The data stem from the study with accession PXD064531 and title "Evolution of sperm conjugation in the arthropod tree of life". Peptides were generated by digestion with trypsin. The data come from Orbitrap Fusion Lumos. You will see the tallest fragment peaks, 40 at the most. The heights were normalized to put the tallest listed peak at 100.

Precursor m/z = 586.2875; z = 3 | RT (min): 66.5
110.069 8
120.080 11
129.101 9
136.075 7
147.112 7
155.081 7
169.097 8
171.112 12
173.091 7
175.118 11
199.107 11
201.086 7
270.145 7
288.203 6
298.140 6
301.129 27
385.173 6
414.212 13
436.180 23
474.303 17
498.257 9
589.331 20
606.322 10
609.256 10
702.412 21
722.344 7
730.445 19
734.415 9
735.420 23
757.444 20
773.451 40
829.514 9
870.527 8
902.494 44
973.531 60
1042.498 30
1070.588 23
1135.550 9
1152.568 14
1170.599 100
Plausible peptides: {"EAEM[Oxidation]EANHVTDLIIR": "90%"}
Modifications: oxidation on M4 | Formula: C73H121N21O27S | Calculated mass: 1755.8461 Da | Mass error: -3.1 ppm | Bonds covered: 5 of 14 | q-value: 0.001 | Measured neutral mass: 1755.841 Da
Ion assignments:
110.069 8 ?
120.080 11 ?
129.101 9 ?
136.075 7 ?
147.112 7 ?
155.081 7 ?
169.097 8 ?
171.112 12 ?
173.091 7 a2
175.118 11 y1
199.107 11 ?
201.086 7 b2
270.145 7 ?
288.203 6 y2
298.140 6 ?
301.129 27 ?
385.173 6 ?
414.212 13 ?
436.180 23 ?
474.303 17 ?
498.257 9 ?
589.331 20 ?
606.322 10 ?
609.256 10 ?
702.412 21 ?
722.344 7 ?
730.445 19 y6
734.415 9 ?
735.420 23 ?
757.444 20 ?
773.451 40 ?
829.514 9 y7
870.527 8 ?
902.494 44 ?
973.531 60 ?
1042.498 30 ?
1070.588 23 ?
1135.550 9 ?
1152.568 14 ?
1170.599 100 ?
Another precursor seems to contribute: TPAEAIDLVSR, charge 2, m/z 586.32; its peaks: 199.107 = b2, 270.145 = b3, 474.303 = y4, 589.331 = y5, 702.412 = y6, 773.451 = y7, 902.494 = y8, 973.531 = y9, 1070.588 = y10